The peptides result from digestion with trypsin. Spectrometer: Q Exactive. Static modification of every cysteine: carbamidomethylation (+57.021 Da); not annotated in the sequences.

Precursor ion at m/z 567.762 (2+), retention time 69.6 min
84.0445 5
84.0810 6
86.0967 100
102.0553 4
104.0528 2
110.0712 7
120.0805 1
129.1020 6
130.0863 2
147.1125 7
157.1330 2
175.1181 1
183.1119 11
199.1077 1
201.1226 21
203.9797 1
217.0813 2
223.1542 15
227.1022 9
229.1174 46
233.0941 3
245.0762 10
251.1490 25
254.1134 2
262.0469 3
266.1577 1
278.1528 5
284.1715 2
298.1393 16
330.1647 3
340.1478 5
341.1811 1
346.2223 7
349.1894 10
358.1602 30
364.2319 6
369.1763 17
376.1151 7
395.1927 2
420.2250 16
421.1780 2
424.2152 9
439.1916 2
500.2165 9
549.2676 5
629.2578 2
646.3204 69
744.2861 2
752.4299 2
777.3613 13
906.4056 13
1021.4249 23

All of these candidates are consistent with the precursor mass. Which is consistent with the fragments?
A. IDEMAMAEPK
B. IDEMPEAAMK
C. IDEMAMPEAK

B = IDEMPEAAMK.

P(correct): 0.99
Fragment assignments: 84.0445 -> Imm-E-H2O, 84.0810 -> Imm-K-NH3, 86.0967 -> Imm-L/I, 102.0553 -> Imm-E, 104.0528 -> Imm-M, 129.1020 -> y1-H2O, 130.0863 -> y1-NH3, 147.1125 -> y1, 199.1077 -> internal-PE-CO, 201.1226 -> a2, 217.0813 -> internal-DE-CO, 227.1022 -> internal-PE, 229.1174 -> b2, 245.0762 -> internal-DE, 278.1528 -> y2, 298.1393 -> internal-PEA, 330.1647 -> a3, 340.1478 -> b3-H2O, 349.1894 -> y3, 358.1602 -> b3, 369.1763 -> internal-PEAA, 376.1151 -> internal-DEM, 420.2250 -> y4, 500.2165 -> internal-PEAAM, 549.2676 -> y5, 646.3204 -> y6, 777.3613 -> y7, 906.4056 -> y8, 1021.4249 -> y9